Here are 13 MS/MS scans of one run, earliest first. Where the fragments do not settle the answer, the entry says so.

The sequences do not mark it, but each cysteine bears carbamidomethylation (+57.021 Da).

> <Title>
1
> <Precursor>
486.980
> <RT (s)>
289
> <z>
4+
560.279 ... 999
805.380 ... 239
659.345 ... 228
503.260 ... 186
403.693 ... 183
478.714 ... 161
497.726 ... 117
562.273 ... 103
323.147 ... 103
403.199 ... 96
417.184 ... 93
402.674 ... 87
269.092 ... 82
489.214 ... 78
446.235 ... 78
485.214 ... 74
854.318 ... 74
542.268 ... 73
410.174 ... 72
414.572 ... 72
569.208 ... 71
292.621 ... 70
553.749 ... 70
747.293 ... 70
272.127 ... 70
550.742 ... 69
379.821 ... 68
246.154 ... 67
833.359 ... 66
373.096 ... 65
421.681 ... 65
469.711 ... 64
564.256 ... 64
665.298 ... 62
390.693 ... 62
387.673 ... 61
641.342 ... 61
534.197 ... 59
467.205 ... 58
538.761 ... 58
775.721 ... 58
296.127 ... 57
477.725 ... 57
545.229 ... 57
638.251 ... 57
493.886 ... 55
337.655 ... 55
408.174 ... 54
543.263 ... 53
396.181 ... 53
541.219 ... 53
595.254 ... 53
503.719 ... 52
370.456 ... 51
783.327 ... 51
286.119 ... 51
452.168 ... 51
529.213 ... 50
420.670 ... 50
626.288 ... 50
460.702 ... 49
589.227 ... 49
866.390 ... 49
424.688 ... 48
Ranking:
  NAHSATTWS[Dehydrated]GQYVGGAEAR [uncertain]
  NAHSAT[Dehydrated]TWSGQYVGGAEAR [outside chance]
  NAHSATT[Dehydrated]WSGQYVGGAEAR [outside chance]
  NAHS[Dehydrated]ATTWSGQYVGGAEAR [outside chance]
Identified fragments, taking the likeliest candidate:
246.15 → y2
446.24 → y4
503.26 → y5
560.28 → y6
659.35 → y7
538.76 → y11 2+
323.15 → b3
410.17 → b4
469.71 → b9 2+
542.27 → y6-H2O
272.13 → y6-NH3 2+
641.34 → y7-H2O
805.38 → y8-NH3
403.20 → y8-NH3 2+
564.26 → b6-H2O
665.30 → b7-H2O
460.70 → b9-H2O 2+
489.21 → b10-H2O 2+

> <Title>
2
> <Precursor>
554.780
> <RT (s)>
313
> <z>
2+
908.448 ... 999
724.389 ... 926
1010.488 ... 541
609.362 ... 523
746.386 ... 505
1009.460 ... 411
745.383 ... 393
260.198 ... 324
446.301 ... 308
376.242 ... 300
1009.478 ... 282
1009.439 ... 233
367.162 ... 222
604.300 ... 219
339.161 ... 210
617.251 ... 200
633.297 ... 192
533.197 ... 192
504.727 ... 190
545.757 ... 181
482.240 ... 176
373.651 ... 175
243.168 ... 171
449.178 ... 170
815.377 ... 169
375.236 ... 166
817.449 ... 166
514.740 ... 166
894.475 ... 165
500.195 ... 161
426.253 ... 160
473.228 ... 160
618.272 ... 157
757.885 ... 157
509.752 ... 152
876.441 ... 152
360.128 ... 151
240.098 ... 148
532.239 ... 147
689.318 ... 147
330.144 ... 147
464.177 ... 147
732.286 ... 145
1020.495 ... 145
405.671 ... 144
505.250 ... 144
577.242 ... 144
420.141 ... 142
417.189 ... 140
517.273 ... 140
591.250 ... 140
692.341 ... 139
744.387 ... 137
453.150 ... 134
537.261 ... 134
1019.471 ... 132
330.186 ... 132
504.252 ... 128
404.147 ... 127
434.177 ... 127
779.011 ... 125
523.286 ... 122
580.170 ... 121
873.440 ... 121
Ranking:
  VDST[Dehydrated]DYSVLK [uncertain]
  VDS[Dehydrated]TDYSVLK [uncertain]
  VD[Dehydrated]STDYSVLK [outside chance]
Identified fragments, taking the likeliest candidate:
260.20 → y2
446.30 → y4
609.36 → y5
724.39 → y6
1009.48 → y9
505.25 → y9 2+
500.20 → b5
243.17 → y2-NH3
876.44 → y8-H2O
367.16 → b4-H2O
732.29 → b7-H2O

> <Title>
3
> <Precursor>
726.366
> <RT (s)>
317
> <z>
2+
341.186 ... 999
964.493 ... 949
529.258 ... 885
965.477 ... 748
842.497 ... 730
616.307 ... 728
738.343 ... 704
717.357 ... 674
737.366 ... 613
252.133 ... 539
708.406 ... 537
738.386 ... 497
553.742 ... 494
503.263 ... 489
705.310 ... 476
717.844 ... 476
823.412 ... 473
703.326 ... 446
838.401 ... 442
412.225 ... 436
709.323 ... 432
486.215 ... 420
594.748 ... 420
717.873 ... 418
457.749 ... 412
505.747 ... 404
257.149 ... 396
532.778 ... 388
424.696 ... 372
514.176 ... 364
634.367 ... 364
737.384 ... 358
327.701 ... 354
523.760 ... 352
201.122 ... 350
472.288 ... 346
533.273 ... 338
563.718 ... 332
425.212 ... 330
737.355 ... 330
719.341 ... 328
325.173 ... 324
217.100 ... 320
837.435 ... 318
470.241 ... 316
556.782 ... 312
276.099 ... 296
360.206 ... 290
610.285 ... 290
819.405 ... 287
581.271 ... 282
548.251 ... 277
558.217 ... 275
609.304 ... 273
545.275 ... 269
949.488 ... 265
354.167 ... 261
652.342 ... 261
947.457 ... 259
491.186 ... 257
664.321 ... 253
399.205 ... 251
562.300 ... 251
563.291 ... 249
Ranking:
  PATAFQVQANNYK [favoured]
Identified fragments:
609.30 → y5
737.36 → y6
964.49 → y8
341.19 → b4
616.31 → b6
819.41 → y7-NH3
947.46 → y8-NH3
252.13 → b3-H2O
470.24 → b5-H2O
717.36 → precursor-H2O 2+
503.26 → int. FQVQ

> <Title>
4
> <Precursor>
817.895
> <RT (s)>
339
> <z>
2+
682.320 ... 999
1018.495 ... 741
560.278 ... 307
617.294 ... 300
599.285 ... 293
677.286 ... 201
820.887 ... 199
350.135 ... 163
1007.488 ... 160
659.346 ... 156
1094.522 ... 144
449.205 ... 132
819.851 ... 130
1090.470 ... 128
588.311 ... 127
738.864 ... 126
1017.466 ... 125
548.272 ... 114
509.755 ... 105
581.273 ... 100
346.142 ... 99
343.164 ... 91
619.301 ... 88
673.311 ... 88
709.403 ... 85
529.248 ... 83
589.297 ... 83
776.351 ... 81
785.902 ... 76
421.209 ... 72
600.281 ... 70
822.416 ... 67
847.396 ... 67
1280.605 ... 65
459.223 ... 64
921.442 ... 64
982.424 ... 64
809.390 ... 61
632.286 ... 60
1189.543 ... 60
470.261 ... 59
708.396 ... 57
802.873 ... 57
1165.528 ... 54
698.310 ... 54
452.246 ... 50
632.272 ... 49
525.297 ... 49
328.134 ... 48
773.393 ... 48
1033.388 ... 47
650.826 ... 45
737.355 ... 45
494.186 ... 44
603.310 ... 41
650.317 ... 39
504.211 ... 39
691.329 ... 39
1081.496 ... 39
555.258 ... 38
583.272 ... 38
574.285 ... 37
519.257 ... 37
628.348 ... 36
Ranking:
  ASLPTM[Oxidation]PPSGYDQVR [probable]
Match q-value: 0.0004
Identified fragments:
737.36 → y6
921.44 → y8
1018.50 → y9
509.76 → y9 2+
1165.53 → y10
583.27 → y10 2+
682.32 → y12 2+
738.86 → y13 2+
470.26 → b5
617.29 → b6
650.32 → y12-CH4SO 2+
673.31 → y12-H2O 2+
452.25 → b5-H2O
599.29 → b6-H2O
785.90 → precursor-CH4SO 2+
809.39 → precursor-NH3 2+
328.13 → int. PTM[Oxidation]-H2O
343.16 → int. DQV
346.14 → int. PTM[Oxidation]

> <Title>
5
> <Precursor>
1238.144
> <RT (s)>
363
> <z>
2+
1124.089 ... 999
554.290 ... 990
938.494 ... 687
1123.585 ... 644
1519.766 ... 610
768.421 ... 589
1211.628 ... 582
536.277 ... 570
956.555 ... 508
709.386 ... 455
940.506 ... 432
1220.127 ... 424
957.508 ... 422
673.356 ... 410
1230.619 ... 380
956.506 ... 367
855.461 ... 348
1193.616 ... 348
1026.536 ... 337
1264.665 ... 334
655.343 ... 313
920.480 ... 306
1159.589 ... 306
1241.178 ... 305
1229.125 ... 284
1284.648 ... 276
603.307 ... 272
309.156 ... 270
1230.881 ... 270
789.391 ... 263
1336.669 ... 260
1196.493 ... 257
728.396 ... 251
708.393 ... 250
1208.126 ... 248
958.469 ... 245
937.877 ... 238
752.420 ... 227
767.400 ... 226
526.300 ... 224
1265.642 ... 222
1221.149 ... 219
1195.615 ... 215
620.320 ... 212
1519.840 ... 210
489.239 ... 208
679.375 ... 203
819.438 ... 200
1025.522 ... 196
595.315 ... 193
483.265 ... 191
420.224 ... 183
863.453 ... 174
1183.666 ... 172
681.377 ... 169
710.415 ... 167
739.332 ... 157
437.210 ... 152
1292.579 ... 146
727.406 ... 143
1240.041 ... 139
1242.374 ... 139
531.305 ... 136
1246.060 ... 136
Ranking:
  ASAPQVTLSTPSAAPAPSPAPAQETK [probable]
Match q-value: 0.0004
Identified fragments:
673.36 → y6
1025.52 → y10
1193.62 → y12
1264.67 → y13
1519.77 → y16
1123.59 → y23 2+
554.29 → b6
655.34 → b7
768.42 → b8
855.46 → b9
956.51 → b10
1211.63 → b13
309.16 → b4-H2O
437.21 → b5-H2O
536.28 → b6-H2O
938.49 → b10-H2O
1265.64 → b14-NH3
526.30 → a6
1229.13 → precursor-H2O 2+
957.51 → b10 isotope
1124.09 → y23 2+ isotope

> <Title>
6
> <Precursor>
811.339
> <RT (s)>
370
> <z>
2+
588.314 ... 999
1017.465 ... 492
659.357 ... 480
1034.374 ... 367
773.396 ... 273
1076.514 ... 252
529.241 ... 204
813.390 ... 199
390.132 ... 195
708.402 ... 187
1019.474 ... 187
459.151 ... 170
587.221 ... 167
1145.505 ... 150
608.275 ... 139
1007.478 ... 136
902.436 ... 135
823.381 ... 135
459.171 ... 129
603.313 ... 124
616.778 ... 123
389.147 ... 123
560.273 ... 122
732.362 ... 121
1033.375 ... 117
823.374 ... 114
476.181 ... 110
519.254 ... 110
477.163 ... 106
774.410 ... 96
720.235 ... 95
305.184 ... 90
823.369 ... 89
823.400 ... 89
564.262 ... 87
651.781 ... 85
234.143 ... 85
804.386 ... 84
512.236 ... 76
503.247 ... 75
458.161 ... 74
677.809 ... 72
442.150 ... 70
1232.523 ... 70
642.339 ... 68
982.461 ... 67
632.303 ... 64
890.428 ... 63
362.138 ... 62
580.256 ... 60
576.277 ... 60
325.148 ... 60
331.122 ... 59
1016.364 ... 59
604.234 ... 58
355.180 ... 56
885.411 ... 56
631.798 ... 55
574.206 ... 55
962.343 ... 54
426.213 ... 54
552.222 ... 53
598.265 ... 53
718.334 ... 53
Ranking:
  EN[Ammonia-loss]YSQDENAPWASK [favoured]
Identified fragments:
234.14 → y2
305.18 → y3
588.31 → y5
659.36 → y6
773.40 → y7
902.44 → y8
1017.47 → y9
1145.51 → y10
616.78 → y11 2+
390.13 → b3
477.16 → b4
720.24 → b6
1034.37 → b9
885.41 → y8-NH3
564.26 → y10-H2O 2+
608.28 → y11-NH3 2+
459.15 → b4-H2O
1016.36 → b9-H2O
362.14 → a3
426.21 → int. APWA
476.18 → int. N[Ammonia-loss]YSQ

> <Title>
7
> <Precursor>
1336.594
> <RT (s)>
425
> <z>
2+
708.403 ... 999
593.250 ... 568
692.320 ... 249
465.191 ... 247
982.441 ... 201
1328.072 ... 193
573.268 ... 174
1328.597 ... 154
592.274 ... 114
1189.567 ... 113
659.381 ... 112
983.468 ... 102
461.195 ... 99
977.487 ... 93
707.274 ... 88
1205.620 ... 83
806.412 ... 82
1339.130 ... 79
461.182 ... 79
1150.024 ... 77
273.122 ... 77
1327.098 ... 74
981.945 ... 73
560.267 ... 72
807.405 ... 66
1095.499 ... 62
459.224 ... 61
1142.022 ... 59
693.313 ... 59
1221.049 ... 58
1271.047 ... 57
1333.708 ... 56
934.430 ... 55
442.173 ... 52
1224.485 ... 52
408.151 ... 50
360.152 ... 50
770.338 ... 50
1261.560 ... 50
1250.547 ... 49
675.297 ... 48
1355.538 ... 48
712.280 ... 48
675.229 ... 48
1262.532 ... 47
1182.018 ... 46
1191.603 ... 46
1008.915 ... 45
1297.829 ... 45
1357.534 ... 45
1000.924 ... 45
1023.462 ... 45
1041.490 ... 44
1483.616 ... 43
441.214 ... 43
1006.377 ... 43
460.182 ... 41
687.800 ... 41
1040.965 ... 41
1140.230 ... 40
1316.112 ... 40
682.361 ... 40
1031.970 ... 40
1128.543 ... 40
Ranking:
  EFNSITCENEMKPDATLVQSGSTN [probable]
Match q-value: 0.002
Identified fragments:
465.19 → y5
593.25 → y6
977.49 → y10
1189.57 → y12
692.32 → b6
1224.49 → b10
1483.62 → b12
360.15 → y4-H2O
460.18 → b4-H2O
573.27 → b5-H2O
675.30 → b6-NH3
1095.50 → b19-H2O 2+
1261.56 → b23-H2O 2+
1328.07 → precursor-NH3 2+

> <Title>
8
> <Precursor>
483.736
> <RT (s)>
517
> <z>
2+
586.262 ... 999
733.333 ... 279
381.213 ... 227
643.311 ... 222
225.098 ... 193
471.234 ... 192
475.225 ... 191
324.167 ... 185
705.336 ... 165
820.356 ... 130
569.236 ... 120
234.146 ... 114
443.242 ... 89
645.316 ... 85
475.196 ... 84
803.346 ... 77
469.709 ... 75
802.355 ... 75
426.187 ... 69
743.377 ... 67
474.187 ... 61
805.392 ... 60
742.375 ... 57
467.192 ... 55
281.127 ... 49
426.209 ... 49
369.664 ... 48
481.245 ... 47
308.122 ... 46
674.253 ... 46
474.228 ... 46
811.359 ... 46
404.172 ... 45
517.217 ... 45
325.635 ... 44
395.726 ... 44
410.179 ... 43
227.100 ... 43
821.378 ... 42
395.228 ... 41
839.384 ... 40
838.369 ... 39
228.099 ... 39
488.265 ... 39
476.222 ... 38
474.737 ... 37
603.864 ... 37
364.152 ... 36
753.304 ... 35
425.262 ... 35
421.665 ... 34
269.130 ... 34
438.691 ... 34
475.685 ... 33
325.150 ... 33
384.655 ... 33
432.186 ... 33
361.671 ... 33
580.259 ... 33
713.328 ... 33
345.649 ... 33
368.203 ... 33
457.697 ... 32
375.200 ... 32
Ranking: unknown

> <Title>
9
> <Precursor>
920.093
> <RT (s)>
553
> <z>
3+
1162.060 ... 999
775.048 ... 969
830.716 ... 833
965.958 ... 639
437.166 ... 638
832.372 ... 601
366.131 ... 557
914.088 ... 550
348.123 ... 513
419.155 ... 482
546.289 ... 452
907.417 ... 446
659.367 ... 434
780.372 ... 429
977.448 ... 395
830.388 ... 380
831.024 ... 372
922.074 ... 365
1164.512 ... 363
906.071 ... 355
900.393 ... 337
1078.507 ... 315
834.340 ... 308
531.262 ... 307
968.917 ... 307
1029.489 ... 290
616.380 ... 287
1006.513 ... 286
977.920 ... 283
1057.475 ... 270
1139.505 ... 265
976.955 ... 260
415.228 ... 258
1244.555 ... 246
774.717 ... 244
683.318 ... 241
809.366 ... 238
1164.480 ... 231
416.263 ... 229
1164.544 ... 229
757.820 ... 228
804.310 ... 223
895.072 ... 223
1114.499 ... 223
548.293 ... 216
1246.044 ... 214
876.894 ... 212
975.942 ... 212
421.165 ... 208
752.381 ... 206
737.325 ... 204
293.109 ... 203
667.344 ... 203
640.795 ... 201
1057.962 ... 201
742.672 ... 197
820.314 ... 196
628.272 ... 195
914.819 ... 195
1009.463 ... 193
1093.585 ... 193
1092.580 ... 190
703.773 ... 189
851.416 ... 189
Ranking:
  IGTCVNYPFYNNSDPTYNSILQR with a sodium ion in place of a proton (+21.982 Da) (unlocalised) [uncertain]
Identified fragments:
416.26 → y3
616.38 → y5
546.29 → y9 2+
975.94 → y16 2+
1057.48 → y17 2+
1114.50 → y18 2+
531.26 → b5
628.27 → b6-NH3
914.09 → precursor-H2O 3+

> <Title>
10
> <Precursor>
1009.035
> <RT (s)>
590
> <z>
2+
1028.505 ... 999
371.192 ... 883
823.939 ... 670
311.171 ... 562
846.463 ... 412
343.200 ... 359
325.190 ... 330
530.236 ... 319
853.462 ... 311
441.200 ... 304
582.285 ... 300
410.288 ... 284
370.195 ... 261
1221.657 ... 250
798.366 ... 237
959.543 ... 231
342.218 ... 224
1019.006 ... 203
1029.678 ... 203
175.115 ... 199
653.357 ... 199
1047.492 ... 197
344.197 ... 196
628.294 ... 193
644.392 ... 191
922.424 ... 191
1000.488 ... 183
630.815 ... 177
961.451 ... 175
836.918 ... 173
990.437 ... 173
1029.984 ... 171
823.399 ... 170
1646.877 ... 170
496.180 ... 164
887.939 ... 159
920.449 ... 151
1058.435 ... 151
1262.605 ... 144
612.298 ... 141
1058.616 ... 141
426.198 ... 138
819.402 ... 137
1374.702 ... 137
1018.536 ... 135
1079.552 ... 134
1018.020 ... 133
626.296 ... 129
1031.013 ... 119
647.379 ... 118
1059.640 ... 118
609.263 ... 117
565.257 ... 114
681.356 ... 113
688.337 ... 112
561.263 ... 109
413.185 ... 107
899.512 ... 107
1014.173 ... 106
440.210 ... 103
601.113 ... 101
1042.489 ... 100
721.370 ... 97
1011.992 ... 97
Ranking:
  VN[Deamidated]GVPNVDYVLTTQELVR [probable]
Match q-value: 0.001
Identified fragments:
846.46 → y7
959.54 → y8
1058.62 → y9
1646.88 → y14
823.94 → y14 2+
371.19 → b4
582.29 → b6
681.36 → b7
565.26 → b6-NH3
653.36 → a7
311.17 → int. VPN
426.20 → int. PNVD

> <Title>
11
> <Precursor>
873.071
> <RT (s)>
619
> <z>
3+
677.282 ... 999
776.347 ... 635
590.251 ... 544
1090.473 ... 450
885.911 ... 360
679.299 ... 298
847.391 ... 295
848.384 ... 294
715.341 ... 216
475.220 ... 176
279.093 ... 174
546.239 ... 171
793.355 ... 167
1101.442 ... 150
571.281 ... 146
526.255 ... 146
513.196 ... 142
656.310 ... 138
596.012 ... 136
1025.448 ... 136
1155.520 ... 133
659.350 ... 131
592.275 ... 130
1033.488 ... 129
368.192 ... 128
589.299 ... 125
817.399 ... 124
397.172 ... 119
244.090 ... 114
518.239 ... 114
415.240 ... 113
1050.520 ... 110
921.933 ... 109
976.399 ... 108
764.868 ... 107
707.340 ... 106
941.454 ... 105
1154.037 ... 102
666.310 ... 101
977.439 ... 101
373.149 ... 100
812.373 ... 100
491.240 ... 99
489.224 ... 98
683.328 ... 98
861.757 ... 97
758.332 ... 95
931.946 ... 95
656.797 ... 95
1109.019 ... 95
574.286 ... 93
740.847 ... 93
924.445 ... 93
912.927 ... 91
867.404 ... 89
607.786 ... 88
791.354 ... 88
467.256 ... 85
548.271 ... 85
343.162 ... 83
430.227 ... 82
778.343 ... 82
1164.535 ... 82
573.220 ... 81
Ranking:
  QYPSLN[Deamidated]LYAYDVVNEAVSDDANR [favoured]
Identified fragments:
475.22 → y4
590.25 → y5
677.28 → y6
776.35 → y7
847.39 → y8
1090.47 → y10
589.30 → b5
817.40 → b7
573.22 → y5-NH3
758.33 → y7-H2O
571.28 → b5-H2O
1033.49 → b9-H2O
867.40 → precursor-NH3 3+
343.16 → int. VNE
513.20 → int. YAYD

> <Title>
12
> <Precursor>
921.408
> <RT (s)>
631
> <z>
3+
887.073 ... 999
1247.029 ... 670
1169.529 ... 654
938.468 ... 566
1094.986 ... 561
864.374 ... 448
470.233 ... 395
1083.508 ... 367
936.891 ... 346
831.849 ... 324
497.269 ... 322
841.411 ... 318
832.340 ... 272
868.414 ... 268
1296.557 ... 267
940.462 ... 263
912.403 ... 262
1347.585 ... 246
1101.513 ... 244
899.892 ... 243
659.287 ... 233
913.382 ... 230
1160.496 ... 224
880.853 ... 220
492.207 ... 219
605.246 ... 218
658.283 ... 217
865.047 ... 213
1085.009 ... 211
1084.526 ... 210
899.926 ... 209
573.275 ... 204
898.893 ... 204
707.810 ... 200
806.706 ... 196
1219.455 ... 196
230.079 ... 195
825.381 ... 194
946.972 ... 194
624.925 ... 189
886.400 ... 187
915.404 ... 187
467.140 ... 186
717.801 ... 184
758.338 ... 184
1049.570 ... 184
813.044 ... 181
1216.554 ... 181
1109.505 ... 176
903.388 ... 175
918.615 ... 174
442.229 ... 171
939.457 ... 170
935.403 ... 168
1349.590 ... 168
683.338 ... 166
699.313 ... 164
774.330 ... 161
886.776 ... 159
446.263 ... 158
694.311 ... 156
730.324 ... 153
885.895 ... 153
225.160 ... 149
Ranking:
  GLVDGMGM[Oxidation]QSHWVMDYPSISMFEK selected as M+1 [favoured]
  GLVDGMGMQSHW[Oxidation]VMDYPSISMFEK selected as M+1 [outside chance]
  GLVDGMGMQSH[Oxidation]WVMDYPSISMFEK selected as M+1 [outside chance]
Identified fragments, taking the likeliest candidate:
841.41 → y7
938.47 → y8
1101.51 → y9
1216.55 → y10
1347.59 → y11
1094.99 → y18 2+
1160.50 → y19 2+
864.37 → y22 3+
442.23 → b5
573.28 → b6
658.28 → b12 2+
707.81 → b13 2+
1083.51 → y9-H2O
699.31 → b13-NH3 2+
903.39 → b16-H2O 2+
915.40 → precursor-NH3 3+

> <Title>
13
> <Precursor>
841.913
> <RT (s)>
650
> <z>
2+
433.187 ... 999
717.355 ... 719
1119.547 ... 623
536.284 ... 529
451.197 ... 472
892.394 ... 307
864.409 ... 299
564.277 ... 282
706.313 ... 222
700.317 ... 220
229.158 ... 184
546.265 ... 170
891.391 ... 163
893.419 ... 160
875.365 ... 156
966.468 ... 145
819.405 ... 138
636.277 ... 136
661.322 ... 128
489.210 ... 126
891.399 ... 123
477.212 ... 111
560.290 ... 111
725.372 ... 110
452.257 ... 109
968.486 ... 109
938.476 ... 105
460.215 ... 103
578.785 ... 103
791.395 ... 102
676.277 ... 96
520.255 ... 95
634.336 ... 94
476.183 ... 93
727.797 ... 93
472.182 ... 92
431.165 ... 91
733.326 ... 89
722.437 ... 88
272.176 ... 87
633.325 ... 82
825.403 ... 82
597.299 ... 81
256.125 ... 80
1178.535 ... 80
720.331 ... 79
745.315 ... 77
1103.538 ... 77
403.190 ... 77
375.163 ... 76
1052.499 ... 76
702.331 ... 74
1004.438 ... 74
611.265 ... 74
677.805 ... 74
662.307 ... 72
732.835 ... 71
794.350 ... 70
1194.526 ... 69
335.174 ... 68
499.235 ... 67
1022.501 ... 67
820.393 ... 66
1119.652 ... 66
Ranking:
  YTWIPGTFPGYGNPL [probable]
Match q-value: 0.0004
Identified fragments:
229.16 → y2
717.36 → y7
864.41 → y8
1022.50 → y10
1119.55 → y11
451.20 → b3
564.28 → b4
661.32 → b5
819.41 → b7
966.47 → b8
700.32 → y7-NH3
433.19 → b3-H2O
546.27 → b4-H2O
536.28 → a4
938.48 → a8
375.16 → int. PGYG
489.21 → int. PGYGN

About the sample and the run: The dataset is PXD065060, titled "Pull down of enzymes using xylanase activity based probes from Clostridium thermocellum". Source species: Acetivibrio thermocellus DSM 2360. Sample conditions: strain: DSM 2360; material: secretome; medium: MTC medium with cellobiose. Enzyme: trypsin. The instrument in this experiment was timsTOF HT.